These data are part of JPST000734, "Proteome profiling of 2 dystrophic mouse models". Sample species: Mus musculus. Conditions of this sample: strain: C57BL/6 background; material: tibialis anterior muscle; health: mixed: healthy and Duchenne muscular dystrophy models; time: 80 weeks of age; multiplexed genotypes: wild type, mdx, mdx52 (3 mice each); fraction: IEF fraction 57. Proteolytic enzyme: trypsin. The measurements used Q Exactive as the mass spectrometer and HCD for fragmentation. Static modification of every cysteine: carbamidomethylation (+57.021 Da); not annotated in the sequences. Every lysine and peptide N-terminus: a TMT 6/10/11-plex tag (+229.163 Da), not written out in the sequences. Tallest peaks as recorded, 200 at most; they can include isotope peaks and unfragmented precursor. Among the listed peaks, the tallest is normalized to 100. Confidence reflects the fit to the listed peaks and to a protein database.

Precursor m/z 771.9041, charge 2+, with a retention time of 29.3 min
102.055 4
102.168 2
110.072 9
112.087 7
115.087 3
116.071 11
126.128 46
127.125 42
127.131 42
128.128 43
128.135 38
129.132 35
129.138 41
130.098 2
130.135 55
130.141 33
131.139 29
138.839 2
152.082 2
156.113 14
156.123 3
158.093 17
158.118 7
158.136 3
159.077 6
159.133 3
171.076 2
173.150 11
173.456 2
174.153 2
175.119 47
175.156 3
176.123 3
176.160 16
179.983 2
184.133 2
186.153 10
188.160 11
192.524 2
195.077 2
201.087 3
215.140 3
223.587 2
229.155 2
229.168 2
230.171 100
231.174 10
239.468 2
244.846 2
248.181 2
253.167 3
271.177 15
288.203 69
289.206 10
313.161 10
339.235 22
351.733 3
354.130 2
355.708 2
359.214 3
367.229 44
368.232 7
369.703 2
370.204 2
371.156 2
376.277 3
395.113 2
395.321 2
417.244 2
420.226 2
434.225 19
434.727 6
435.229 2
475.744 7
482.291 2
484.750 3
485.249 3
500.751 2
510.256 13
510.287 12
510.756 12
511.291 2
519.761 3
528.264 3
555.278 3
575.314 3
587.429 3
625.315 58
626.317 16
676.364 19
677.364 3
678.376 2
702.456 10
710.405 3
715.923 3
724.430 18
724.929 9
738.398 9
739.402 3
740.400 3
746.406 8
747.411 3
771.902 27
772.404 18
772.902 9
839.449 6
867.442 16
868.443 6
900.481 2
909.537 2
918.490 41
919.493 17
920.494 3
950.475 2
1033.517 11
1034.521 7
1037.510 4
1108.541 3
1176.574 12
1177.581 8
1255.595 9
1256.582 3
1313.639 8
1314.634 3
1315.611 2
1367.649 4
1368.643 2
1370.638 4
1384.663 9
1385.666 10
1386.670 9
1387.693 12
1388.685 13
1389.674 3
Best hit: HE(+14.02)DLETSAELR - 0.90
Modified residues: methylation on E2
Molecular formula: C62[13C]4H108N17[15N]O24
Calculated mass: 1541.7888 Da
Precursor error: +3.1 ppm
Bond coverage: 10 of 10
Protein match: Titin (Ttn, A2ASS6)
Precursor neutral mass: 1541.794 Da
Residues whose order the peaks leave open: none
Assignments: 175.119 [y1], 288.203 [y2], 417.244 [y3], 575.314 [y5], 676.364 [y6], 918.490 [y8], 1033.517 [y9], 1176.574 [y10], 367.229 [b1], 510.287 [b2], 625.315 [b3], 738.398 [b4], 867.442 [b5], 434.225 [b5^2], 484.750 [b6^2], 528.264 [b7^2], 1255.595 [b9], 158.093 [y1-17], 271.177 [y2-17], 900.481 [y8-18], 950.475 [b6-18], 475.744 [b6-18^2], 1037.510 [b7-18], 1108.541 [b8-18], 339.235 [a1], 482.291 [a2], 710.405 [a4], 839.449 [a5], 771.902 [p^2], 159.077 [int(SA)], 201.087 [int(AE)], 102.055 [immonium E], 110.072 [immonium H], 112.087 [immonium R-17], 230.171 [whole tag], 126.128 [reporter], 127.125 [reporter], 127.131 [reporter], 128.128 [reporter], 128.135 [reporter], 129.132 [reporter], 129.138 [reporter], 130.135 [reporter], 130.141 [reporter], 131.139 [reporter], 176.123 [y1 isotope], 231.174 [whole tag isotope], 289.206 [y2 isotope], 368.232 [b1 isotope], 434.727 [b5^2 isotope], 435.229 [b5^2 2nd isotope], 485.249 [b6^2 isotope], 511.291 [b2 isotope], 626.317 [b3 isotope], 677.364 [y6 isotope], 739.402 [b4 isotope], 772.404 [p^2 isotope], 772.902 [p^2 2nd isotope], 868.443 [b5 isotope], 919.493 [y8 isotope], 920.494 [y8 2nd isotope], 1034.521 [y9 isotope], 1177.581 [y10 isotope]